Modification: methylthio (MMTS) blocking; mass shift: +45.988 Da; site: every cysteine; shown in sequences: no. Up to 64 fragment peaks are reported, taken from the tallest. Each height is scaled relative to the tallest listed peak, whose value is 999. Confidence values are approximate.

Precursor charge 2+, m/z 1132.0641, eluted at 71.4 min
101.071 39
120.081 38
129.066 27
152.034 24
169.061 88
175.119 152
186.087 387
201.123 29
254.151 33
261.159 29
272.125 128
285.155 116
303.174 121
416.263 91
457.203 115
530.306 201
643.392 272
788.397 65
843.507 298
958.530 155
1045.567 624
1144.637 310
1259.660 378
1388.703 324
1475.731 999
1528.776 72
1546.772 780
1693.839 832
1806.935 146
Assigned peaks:
m/z 175.119: y1
m/z 303.174: y2
m/z 416.263: y3
m/z 530.306: y4
m/z 643.392: y5
m/z 843.507: y7
m/z 958.530: y8
m/z 1045.567: y9
m/z 1144.637: y10
m/z 1259.660: y11
m/z 1388.703: y12
m/z 1475.731: y13
m/z 1546.772: y14
m/z 1693.839: y15
m/z 1806.935: y16
m/z 186.087: b2
m/z 285.155: b3
m/z 457.203: b5
m/z 788.397: b8
m/z 1528.776: y14-H2O
m/z 169.061: b2-NH3
m/z 201.123: internal TV
m/z 261.159: internal IF
m/z 272.125: internal VGD
m/z 101.071: imm. Q
m/z 120.081: imm. F
Best candidate: GQVGDIFASEDVSDTVLNIQR
Estimated confidence: 99%
Alternatives: none
Theoretical neutral mass: 2262.1128 Da | Precursor error: +0.4 ppm | Bond coverage: 17 of 20 | Neutral mass: 2262.114 Da | Cleavage: one end was not made by the enzyme

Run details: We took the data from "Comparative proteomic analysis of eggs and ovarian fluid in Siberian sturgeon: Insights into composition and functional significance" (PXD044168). The sample was taken from Acipenser baerii. The peptides result from digestion with trypsin. What were the spectra measured on? Orbitrap Exploris 480.